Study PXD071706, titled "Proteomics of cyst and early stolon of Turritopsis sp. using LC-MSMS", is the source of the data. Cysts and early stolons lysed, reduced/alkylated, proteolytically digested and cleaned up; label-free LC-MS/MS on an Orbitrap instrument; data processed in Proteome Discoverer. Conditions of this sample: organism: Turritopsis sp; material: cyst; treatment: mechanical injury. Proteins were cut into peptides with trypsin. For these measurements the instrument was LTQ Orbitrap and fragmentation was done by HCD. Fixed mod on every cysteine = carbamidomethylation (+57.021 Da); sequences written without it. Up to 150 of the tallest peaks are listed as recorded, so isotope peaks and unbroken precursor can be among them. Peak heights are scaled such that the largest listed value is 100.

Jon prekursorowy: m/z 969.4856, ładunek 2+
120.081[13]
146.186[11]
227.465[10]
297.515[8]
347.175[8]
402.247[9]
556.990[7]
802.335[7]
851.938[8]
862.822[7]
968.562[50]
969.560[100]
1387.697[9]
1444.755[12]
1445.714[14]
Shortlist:
* FAQFGSDLDAATQALLNR	possible
Precursor neutral mass: 1936.957 Da
Matched peaks:
| m/z | ion |
|---|---|
| 120.08 | imm F |
| 347.18 | b3 |
| 402.25 | y3 |
| 851.94 | y16-NH3++ |
| 1387.70 | y13 |
| 1444.76 | y14 |